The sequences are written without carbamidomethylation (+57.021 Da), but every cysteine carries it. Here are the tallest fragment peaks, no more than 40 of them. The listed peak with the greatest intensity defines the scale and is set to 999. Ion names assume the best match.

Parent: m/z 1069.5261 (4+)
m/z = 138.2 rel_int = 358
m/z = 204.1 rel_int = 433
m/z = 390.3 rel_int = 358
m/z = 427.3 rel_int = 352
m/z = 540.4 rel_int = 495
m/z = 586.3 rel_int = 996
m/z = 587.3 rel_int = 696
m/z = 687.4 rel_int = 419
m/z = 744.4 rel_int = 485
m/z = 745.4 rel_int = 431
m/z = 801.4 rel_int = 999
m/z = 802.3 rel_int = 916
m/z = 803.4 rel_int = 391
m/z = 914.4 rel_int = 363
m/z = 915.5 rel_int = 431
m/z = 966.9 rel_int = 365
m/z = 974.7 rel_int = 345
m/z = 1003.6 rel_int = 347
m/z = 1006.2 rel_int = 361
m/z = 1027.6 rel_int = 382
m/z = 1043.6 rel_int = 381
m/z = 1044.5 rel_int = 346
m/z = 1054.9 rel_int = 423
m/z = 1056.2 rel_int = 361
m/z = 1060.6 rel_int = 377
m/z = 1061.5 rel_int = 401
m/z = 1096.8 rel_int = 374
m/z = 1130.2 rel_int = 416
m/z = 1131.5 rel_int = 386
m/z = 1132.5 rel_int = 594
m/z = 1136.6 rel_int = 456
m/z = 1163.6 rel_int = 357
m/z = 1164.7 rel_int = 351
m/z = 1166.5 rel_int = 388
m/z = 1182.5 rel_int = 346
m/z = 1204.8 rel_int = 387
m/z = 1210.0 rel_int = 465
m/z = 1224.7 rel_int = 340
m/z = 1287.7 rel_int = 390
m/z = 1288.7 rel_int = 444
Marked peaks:
390.3,y3
586.3,y5
687.4,y6
744.4,y7
801.4,y8
914.4,y9
1043.6,y10
1287.7,y12
1163.6,y23++
427.3,b4
540.4,b5
1003.6,b8
1132.5,b9
1130.2,b21-H2O++
Top hit: QGQIIYNWQ(+0.98)GAQSTQDEVAASAILTAQLDEELGGTPVQSR at M+1
Est. probability: 0.50
Also possible: QGQIIYNWQGAQSTQDEVAASAILTAQ(+0.98)LDEELGGTPVQSR at M+1 [0.30]; other [0.20]
Precursor neutral mass: 4274.075 Da (M+1 peak)

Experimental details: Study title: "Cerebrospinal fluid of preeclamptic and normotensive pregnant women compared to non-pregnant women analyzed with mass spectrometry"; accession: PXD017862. The sample is from Homo sapiens. The sample: material: cerebrospinal fluid; clinical group: non-pregnant. The proteins had been digested by trypsin. Mass spectrometer Orbitrap Fusion Lumos, fragmentation HCD. The fragment scans are low resolution (about ±0.5 m/z).